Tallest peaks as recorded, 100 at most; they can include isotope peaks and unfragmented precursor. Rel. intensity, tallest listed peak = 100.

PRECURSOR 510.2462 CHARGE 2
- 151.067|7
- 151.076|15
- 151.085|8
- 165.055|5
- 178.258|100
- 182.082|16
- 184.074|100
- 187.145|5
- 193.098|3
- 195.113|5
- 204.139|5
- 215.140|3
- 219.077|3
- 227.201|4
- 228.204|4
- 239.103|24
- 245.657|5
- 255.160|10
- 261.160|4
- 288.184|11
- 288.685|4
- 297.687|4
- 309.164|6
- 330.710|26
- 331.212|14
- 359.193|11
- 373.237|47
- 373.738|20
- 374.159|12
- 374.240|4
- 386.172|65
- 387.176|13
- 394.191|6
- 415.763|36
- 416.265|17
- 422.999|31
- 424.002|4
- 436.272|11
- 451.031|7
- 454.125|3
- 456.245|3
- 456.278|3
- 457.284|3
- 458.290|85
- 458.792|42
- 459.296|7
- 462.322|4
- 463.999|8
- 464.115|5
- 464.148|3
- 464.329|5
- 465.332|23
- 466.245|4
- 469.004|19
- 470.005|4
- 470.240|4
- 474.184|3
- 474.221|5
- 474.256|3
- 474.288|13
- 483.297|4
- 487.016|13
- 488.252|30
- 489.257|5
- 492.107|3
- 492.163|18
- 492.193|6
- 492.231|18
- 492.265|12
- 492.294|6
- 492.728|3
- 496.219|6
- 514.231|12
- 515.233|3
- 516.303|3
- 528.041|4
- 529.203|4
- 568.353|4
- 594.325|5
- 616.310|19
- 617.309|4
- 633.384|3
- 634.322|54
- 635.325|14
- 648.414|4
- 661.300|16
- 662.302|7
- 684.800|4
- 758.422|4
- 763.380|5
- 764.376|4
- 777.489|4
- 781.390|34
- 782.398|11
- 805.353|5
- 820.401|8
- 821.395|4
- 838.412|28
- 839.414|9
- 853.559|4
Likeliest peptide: TIGSFQFGY, probability 0.99
PTMs: none | Chemical formula: C49H66N10O14 | Calculated monoisotopic mass: 1018.4760 Da | Share of listed intensity explained: 31% | Bonds covered: 6 of 8
Marked peaks:
182.082 → y1
239.103 → y2
386.172 → y3
514.231 → y4
661.300 → y5
805.353 → y7
215.140 → b2
359.193 → b4
634.322 → b6
781.390 → b7
838.412 → b8
496.219 → y4-18
488.252 → b5-18
616.310 → b6-18
763.380 → b7-18
820.401 → b8-18
187.145 → a2
387.176 → y3 isotope
489.257 → b5-18 isotope
515.233 → y4 isotope
617.309 → b6-18 isotope
635.325 → b6 isotope
662.302 → y5 isotope
764.376 → b7-18 isotope
782.398 → b7 isotope
839.414 → b8 isotope

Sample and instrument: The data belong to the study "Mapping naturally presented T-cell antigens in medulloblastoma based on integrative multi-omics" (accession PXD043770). Source organism: Homo sapiens. Recorded for this sample: material: brain tumor tissue; clinical group: medulloblastoma; extract: HLA class I immunoprecipitation (W6/32). Measurement was carried out with no protease digestion. Tandem mass spectra were obtained on Orbitrap Fusion Lumos by means of CID fragmentation.